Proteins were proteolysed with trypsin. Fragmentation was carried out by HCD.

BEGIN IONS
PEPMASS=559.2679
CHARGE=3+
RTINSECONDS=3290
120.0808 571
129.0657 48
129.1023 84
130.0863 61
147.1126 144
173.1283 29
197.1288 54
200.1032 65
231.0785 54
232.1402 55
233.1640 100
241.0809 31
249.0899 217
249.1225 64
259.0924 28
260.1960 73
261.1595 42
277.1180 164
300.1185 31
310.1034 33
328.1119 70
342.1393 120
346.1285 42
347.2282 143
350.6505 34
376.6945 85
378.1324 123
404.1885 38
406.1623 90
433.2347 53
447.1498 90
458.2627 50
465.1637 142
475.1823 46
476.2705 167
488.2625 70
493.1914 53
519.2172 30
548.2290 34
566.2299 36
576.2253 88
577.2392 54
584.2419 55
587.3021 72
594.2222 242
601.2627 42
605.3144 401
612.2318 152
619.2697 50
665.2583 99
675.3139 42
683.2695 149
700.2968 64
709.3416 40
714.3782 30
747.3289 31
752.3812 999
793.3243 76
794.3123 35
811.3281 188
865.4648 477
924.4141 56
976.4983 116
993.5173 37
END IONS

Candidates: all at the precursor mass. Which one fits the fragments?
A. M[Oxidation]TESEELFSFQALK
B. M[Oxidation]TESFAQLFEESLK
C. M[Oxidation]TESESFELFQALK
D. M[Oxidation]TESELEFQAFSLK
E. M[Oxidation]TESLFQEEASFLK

Answer: B, M[Oxidation]TESFAQLFEESLK. Per candidate, the matched b and y ions number 5 for A, 17 for B, 5 for C, 6 for D and 5 for E.

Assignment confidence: very strong, 99%
Assigned peaks: 120.08 = immonium F, 129.10 = y1-H2O, 130.09 = y1-NH3, 147.11 = y1, 200.10 = int. AQ, 231.08 = b2-H2O, 233.16 = int. LF-CO, 241.08 = int. EE-H2O, 249.09 = b2, 249.12 = int. FE-CO, 259.09 = int. EE, 260.20 = y2, 261.16 = int. LF, 277.12 = int. FE, 347.23 = y3, 376.69 = y6(2+), 378.13 = b3, 406.16 = int. FEE, 433.23 = y7(2+), 447.15 = b4-H2O, 458.26 = y4-H2O, 465.16 = b4, 476.27 = y4, 488.26 = y8-H2O(2+), 493.19 = int. FEES, 587.30 = y5-H2O, 594.22 = b5-H2O, 605.31 = y5, 612.23 = b5, 619.27 = b6-CH4SO, 665.26 = b6-H2O, 683.27 = b6, 747.33 = b7-CH4SO, 752.38 = y6, 793.32 = b7-H2O, 811.33 = b7, 865.46 = y7, 924.41 = b8, 976.50 = y8-NH3, 993.52 = y8